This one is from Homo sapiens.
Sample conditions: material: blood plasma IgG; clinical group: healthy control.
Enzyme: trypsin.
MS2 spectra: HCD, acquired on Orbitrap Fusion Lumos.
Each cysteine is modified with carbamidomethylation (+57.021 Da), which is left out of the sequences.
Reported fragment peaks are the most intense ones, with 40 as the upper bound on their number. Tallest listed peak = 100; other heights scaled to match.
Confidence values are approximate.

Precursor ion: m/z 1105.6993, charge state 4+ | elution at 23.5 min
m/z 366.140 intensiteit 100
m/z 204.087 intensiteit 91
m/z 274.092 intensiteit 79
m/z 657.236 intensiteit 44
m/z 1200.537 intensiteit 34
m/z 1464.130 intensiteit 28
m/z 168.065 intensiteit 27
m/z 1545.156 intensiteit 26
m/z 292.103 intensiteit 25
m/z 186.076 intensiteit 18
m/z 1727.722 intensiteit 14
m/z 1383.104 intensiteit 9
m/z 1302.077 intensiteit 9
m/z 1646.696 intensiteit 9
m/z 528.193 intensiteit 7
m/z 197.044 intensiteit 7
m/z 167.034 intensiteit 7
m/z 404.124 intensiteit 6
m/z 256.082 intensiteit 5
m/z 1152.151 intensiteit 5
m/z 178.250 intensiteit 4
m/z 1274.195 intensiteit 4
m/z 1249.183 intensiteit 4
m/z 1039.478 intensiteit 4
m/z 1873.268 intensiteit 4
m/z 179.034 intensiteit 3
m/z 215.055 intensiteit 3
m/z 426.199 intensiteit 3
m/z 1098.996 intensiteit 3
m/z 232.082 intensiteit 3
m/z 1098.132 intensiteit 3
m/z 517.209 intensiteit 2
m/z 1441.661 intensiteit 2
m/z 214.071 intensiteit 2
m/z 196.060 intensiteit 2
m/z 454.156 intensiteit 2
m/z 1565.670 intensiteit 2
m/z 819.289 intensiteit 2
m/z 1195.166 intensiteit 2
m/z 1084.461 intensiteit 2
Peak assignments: none
Rank 1: none found
Observed mass: 4418.768 Da